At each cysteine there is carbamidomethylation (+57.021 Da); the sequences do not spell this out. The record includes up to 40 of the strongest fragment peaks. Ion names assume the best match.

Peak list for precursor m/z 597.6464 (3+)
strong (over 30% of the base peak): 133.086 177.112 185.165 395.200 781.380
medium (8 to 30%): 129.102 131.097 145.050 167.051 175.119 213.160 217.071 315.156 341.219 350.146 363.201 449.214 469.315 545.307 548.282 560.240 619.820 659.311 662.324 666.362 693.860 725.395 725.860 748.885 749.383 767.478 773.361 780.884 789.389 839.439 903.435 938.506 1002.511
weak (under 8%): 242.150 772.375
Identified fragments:
y1 +R: 175.119
y4 +EIQ: 545.307
y6 +PM[Oxidation]: 789.389
y6^2+: 395.200
y7 +N: 903.435
y10^2+ +HVV: 619.820
y12^2+ +PD: 725.860
b2 +VI: 213.160
b3 +Q: 341.219
y6-64: 725.395
y6-64^2+: 363.201
y7-64: 839.439
y8-64: 938.506
y12-64^2+: 693.860
y13-18^2+: 780.884
y13-17^2+: 781.380
a2: 185.165
IQ internal: 242.150
PDH internal: 350.146
PDHV internal: 449.214
PDHVV internal: 548.282
PDHVVN internal: 662.324
First choice: VIQPDHVVNPM[Oxidation]EIQR
Probability correct: 0.99
Elemental formula: C77H127N23O24S | Calculated monoisotopic mass: 1789.9145 Da | Cleavages seen: 7 of 14 | Order not shown by the fragments: V1-I2, P4-D5, H6-V8, P10-M11, E12-Q14

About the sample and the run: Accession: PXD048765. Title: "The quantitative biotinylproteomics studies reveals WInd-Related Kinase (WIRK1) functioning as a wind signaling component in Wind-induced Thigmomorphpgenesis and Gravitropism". Source organism: Arabidopsis thaliana. Sample conditions: material: aerial parts; treatment: wind 4 m/s for 5 min; genotype: MKK1-TurboID transgenic. Run on Orbitrap Fusion Lumos.